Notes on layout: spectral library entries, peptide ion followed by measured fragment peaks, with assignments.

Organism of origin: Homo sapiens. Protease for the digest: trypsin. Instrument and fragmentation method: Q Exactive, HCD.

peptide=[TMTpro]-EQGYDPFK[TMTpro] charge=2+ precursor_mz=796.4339
{"mz": 101.071, "i": 23} immonium Q
{"mz": 110.072, "i": 77}
{"mz": 120.081, "i": 42} immonium F
{"mz": 136.076, "i": 60} immonium Y
{"mz": 169.097, "i": 20}
{"mz": 173.149, "i": 43}
{"mz": 175.119, "i": 34}
{"mz": 178.166, "i": 28}
{"mz": 179.170, "i": 38}
{"mz": 217.134, "i": 28}
{"mz": 230.170, "i": 181}
{"mz": 232.177, "i": 99}
{"mz": 233.180, "i": 148}
{"mz": 248.193, "i": 21}
{"mz": 290.184, "i": 26}
{"mz": 297.202, "i": 25}
{"mz": 305.214, "i": 196} whole tag
{"mz": 323.225, "i": 35}
{"mz": 376.252, "i": 32}
{"mz": 388.288, "i": 61}
{"mz": 391.236, "i": 30}
{"mz": 392.246, "i": 25}
{"mz": 406.262, "i": 136} a1
{"mz": 419.258, "i": 24}
{"mz": 433.253, "i": 23}
{"mz": 434.257, "i": 364} b1
{"mz": 450.318, "i": 29}
{"mz": 451.287, "i": 27}
{"mz": 451.319, "i": 431} y1
{"mz": 464.178, "i": 32} int. QGYD
{"mz": 466.279, "i": 23}
{"mz": 517.281, "i": 23}
{"mz": 523.299, "i": 21}
{"mz": 534.313, "i": 73}
{"mz": 535.306, "i": 68}
{"mz": 540.326, "i": 50}
{"mz": 541.323, "i": 56}
{"mz": 562.315, "i": 138} b2
{"mz": 598.388, "i": 107} y2
{"mz": 619.336, "i": 162} b3
{"mz": 646.216, "i": 26}
{"mz": 677.430, "i": 20} y3-H2O
{"mz": 694.438, "i": 63}
{"mz": 695.441, "i": 1000} y3
{"mz": 736.290, "i": 22}
{"mz": 737.293, "i": 30}
{"mz": 743.312, "i": 20}
{"mz": 754.404, "i": 131} a4
{"mz": 782.400, "i": 122} b4
{"mz": 810.467, "i": 90} y4
{"mz": 825.440, "i": 20}
{"mz": 879.420, "i": 27} b5-H2O
{"mz": 896.424, "i": 43}
{"mz": 897.427, "i": 686} b5
{"mz": 994.479, "i": 20} b6
{"mz": 1030.555, "i": 37} y6
{"mz": 1113.555, "i": 22}
{"mz": 1141.567, "i": 51}
{"mz": 1158.602, "i": 21} y7
{"mz": 1287.649, "i": 21}
{"mz": 1430.725, "i": 76}
{"mz": 1431.730, "i": 87}
{"mz": 1436.741, "i": 66}
{"mz": 1437.746, "i": 83}
Reliability: 99%

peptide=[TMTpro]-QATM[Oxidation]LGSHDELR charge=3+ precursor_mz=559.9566
{"mz": 101.071, "i": 173} immonium Q
{"mz": 102.055, "i": 197} immonium E
{"mz": 110.072, "i": 1000} immonium H
{"mz": 112.087, "i": 113} immonium R-NH3
{"mz": 116.071, "i": 118}
{"mz": 120.081, "i": 110}
{"mz": 136.076, "i": 144}
{"mz": 141.102, "i": 174}
{"mz": 155.081, "i": 125}
{"mz": 158.092, "i": 176} y1-NH3
{"mz": 161.091, "i": 101}
{"mz": 167.082, "i": 101}
{"mz": 169.097, "i": 99}
{"mz": 175.119, "i": 914} y1
{"mz": 203.143, "i": 111}
{"mz": 204.134, "i": 156}
{"mz": 217.140, "i": 100}
{"mz": 221.103, "i": 88}
{"mz": 225.098, "i": 102} int. SH
{"mz": 230.170, "i": 118}
{"mz": 233.180, "i": 114}
{"mz": 253.093, "i": 163} int. HD
{"mz": 280.179, "i": 110}
{"mz": 285.663, "i": 108}
{"mz": 288.203, "i": 540} y2
{"mz": 294.177, "i": 273}
{"mz": 304.161, "i": 148}
{"mz": 305.214, "i": 412} whole tag
{"mz": 322.240, "i": 135}
{"mz": 323.225, "i": 91}
{"mz": 335.169, "i": 227} y5++
{"mz": 388.288, "i": 111}
{"mz": 397.146, "i": 90} int. GSHD
{"mz": 401.214, "i": 490}
{"mz": 404.283, "i": 170}
{"mz": 405.278, "i": 147} a1
{"mz": 417.245, "i": 410} y3
{"mz": 420.242, "i": 334}
{"mz": 433.273, "i": 899} b1
{"mz": 437.268, "i": 131}
{"mz": 451.320, "i": 345}
{"mz": 467.203, "i": 116}
{"mz": 504.310, "i": 474} b2
{"mz": 526.189, "i": 93}
{"mz": 532.273, "i": 345} y4
{"mz": 534.357, "i": 115}
{"mz": 548.301, "i": 185}
{"mz": 587.347, "i": 494} b3-H2O
{"mz": 605.357, "i": 436} b3
{"mz": 612.338, "i": 87}
{"mz": 669.330, "i": 222} y5
{"mz": 676.357, "i": 125}
{"mz": 688.395, "i": 187} b4-CH4SO
{"mz": 696.352, "i": 224}
{"mz": 702.447, "i": 88}
{"mz": 717.410, "i": 137}
{"mz": 752.398, "i": 122} b4
{"mz": 756.363, "i": 243} y6
{"mz": 813.385, "i": 718} y7
{"mz": 926.469, "i": 326} y8
{"mz": 957.480, "i": 103}
{"mz": 963.502, "i": 86}
{"mz": 1009.508, "i": 146} y9-CH4SO
{"mz": 1181.591, "i": 117} y11-CH4SO
Reliability: 99%

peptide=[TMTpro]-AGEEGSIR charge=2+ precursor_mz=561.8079
{"mz": 101.071, "i": 68}
{"mz": 102.056, "i": 102} immonium E
{"mz": 110.072, "i": 106}
{"mz": 112.087, "i": 110} immonium R-NH3
{"mz": 113.071, "i": 52}
{"mz": 115.087, "i": 113}
{"mz": 116.071, "i": 122}
{"mz": 120.081, "i": 69}
{"mz": 136.076, "i": 141}
{"mz": 141.102, "i": 51}
{"mz": 143.118, "i": 166}
{"mz": 156.113, "i": 62}
{"mz": 158.093, "i": 216} y1-NH3
{"mz": 161.091, "i": 46}
{"mz": 161.513, "i": 45}
{"mz": 167.093, "i": 313}
{"mz": 173.129, "i": 84}
{"mz": 175.119, "i": 1000} y1
{"mz": 177.102, "i": 45}
{"mz": 187.072, "i": 142}
{"mz": 230.171, "i": 103}
{"mz": 240.134, "i": 44}
{"mz": 256.093, "i": 75}
{"mz": 271.177, "i": 167} y2-NH3
{"mz": 288.204, "i": 131} y2
{"mz": 298.103, "i": 47} int. GEE-H2O
{"mz": 305.214, "i": 121} whole tag
{"mz": 316.114, "i": 72} int. GEE
{"mz": 348.257, "i": 69} a1
{"mz": 358.209, "i": 68} y3-NH3
{"mz": 369.176, "i": 46}
{"mz": 373.135, "i": 47} int. GEEG
{"mz": 375.235, "i": 50} y3
{"mz": 376.253, "i": 186} b1
{"mz": 408.699, "i": 51}
{"mz": 414.247, "i": 43} y4-H2O
{"mz": 415.230, "i": 79} y4-NH3
{"mz": 432.257, "i": 769} y4
{"mz": 433.272, "i": 89} b2
{"mz": 451.321, "i": 69}
{"mz": 543.290, "i": 47} y5-H2O
{"mz": 691.360, "i": 136} b4
{"mz": 730.339, "i": 59} y7-NH3
{"mz": 747.364, "i": 156} y7
{"mz": 748.379, "i": 208} b5
{"mz": 807.416, "i": 101} a6
{"mz": 817.402, "i": 101} b6-H2O
{"mz": 835.413, "i": 243} b6
{"mz": 875.420, "i": 57}
{"mz": 890.431, "i": 42}
{"mz": 893.445, "i": 78}
{"mz": 932.448, "i": 71}
{"mz": 944.450, "i": 146}
{"mz": 945.451, "i": 179}
{"mz": 947.458, "i": 99}
{"mz": 948.459, "i": 130}
{"mz": 949.464, "i": 199}
{"mz": 950.467, "i": 231}
{"mz": 961.473, "i": 415}
{"mz": 962.473, "i": 731}
{"mz": 965.483, "i": 487}
{"mz": 966.486, "i": 860}
{"mz": 967.490, "i": 912}
{"mz": 995.480, "i": 54}
Reliability: 99%

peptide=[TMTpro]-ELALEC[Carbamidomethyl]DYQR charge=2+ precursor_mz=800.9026
{"mz": 101.071, "i": 210} immonium Q
{"mz": 102.055, "i": 102} immonium E
{"mz": 110.072, "i": 156}
{"mz": 112.087, "i": 96} immonium R-NH3
{"mz": 116.071, "i": 103}
{"mz": 120.081, "i": 89}
{"mz": 122.081, "i": 98}
{"mz": 136.076, "i": 361} immonium Y
{"mz": 141.102, "i": 146}
{"mz": 155.070, "i": 89}
{"mz": 158.092, "i": 120} y1-NH3
{"mz": 169.097, "i": 180}
{"mz": 175.119, "i": 698} y1
{"mz": 185.092, "i": 93}
{"mz": 230.170, "i": 332}
{"mz": 232.140, "i": 173}
{"mz": 232.177, "i": 144}
{"mz": 233.180, "i": 193}
{"mz": 270.108, "i": 146}
{"mz": 276.065, "i": 101}
{"mz": 286.151, "i": 140} y2-NH3
{"mz": 292.128, "i": 82}
{"mz": 297.156, "i": 97}
{"mz": 303.177, "i": 96} y2
{"mz": 305.214, "i": 394} whole tag
{"mz": 321.209, "i": 90}
{"mz": 348.256, "i": 215}
{"mz": 367.161, "i": 212}
{"mz": 376.251, "i": 479}
{"mz": 387.097, "i": 81}
{"mz": 406.262, "i": 113} a1
{"mz": 432.188, "i": 81}
{"mz": 434.257, "i": 350} b1
{"mz": 449.267, "i": 150}
{"mz": 451.320, "i": 114}
{"mz": 466.241, "i": 1000} y3
{"mz": 477.298, "i": 116}
{"mz": 505.294, "i": 689}
{"mz": 506.297, "i": 727}
{"mz": 545.278, "i": 155}
{"mz": 547.340, "i": 204} b2
{"mz": 562.350, "i": 134}
{"mz": 590.383, "i": 99} a3
{"mz": 591.386, "i": 146}
{"mz": 618.378, "i": 439} b3
{"mz": 690.409, "i": 240}
{"mz": 713.341, "i": 102}
{"mz": 731.461, "i": 157} b4
{"mz": 741.297, "i": 228} y5
{"mz": 846.368, "i": 105}
{"mz": 847.372, "i": 114}
{"mz": 860.505, "i": 161} b5
{"mz": 983.420, "i": 83} y7
{"mz": 1054.460, "i": 116} y8
{"mz": 1067.545, "i": 104}
{"mz": 1135.560, "i": 135} b7
{"mz": 1167.547, "i": 243} y9
{"mz": 1422.632, "i": 108}
{"mz": 1423.634, "i": 110}
{"mz": 1428.653, "i": 166}
{"mz": 1439.656, "i": 343}
{"mz": 1440.657, "i": 463}
{"mz": 1445.677, "i": 429}
{"mz": 1446.677, "i": 548}
Reliability: 99%

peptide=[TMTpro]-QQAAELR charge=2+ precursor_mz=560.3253
{"mz": 101.071, "i": 96} immonium Q
{"mz": 102.055, "i": 104} immonium E
{"mz": 106.612, "i": 40}
{"mz": 107.278, "i": 39}
{"mz": 110.072, "i": 227}
{"mz": 112.087, "i": 110} immonium R-NH3
{"mz": 115.087, "i": 77}
{"mz": 116.071, "i": 94}
{"mz": 136.076, "i": 73}
{"mz": 143.082, "i": 38}
{"mz": 156.113, "i": 101}
{"mz": 158.092, "i": 161} y1-NH3
{"mz": 161.495, "i": 40}
{"mz": 161.502, "i": 46}
{"mz": 175.119, "i": 850} y1
{"mz": 180.102, "i": 106}
{"mz": 197.128, "i": 39}
{"mz": 200.103, "i": 46}
{"mz": 201.087, "i": 60}
{"mz": 230.170, "i": 105}
{"mz": 233.180, "i": 54}
{"mz": 255.110, "i": 44}
{"mz": 257.111, "i": 38}
{"mz": 271.176, "i": 167} y2-NH3
{"mz": 272.124, "i": 39} int. AAE
{"mz": 272.138, "i": 66}
{"mz": 279.153, "i": 43}
{"mz": 281.170, "i": 111}
{"mz": 288.203, "i": 864} y2
{"mz": 305.214, "i": 140} whole tag
{"mz": 311.135, "i": 55}
{"mz": 316.687, "i": 65}
{"mz": 359.203, "i": 50}
{"mz": 382.171, "i": 83}
{"mz": 405.278, "i": 60} a1
{"mz": 408.684, "i": 56}
{"mz": 433.273, "i": 318} b1
{"mz": 451.320, "i": 93}
{"mz": 488.283, "i": 67} y4
{"mz": 532.338, "i": 40}
{"mz": 534.356, "i": 45}
{"mz": 574.387, "i": 38}
{"mz": 604.372, "i": 38} a3
{"mz": 615.386, "i": 39}
{"mz": 632.369, "i": 191} b3
{"mz": 670.350, "i": 53} y6-NH3
{"mz": 675.411, "i": 43} a4
{"mz": 687.376, "i": 81} y6
{"mz": 703.406, "i": 221} b4
{"mz": 804.451, "i": 44} a5
{"mz": 815.425, "i": 52} b5-NH3
{"mz": 832.449, "i": 230} b5
{"mz": 887.466, "i": 58}
{"mz": 890.480, "i": 56}
{"mz": 941.486, "i": 159}
{"mz": 942.486, "i": 188}
{"mz": 947.500, "i": 138}
{"mz": 958.508, "i": 790}
{"mz": 959.411, "i": 47}
{"mz": 959.509, "i": 1000}
{"mz": 962.503, "i": 44}
{"mz": 964.528, "i": 646}
{"mz": 965.526, "i": 919}
{"mz": 988.507, "i": 77}
Reliability: 95%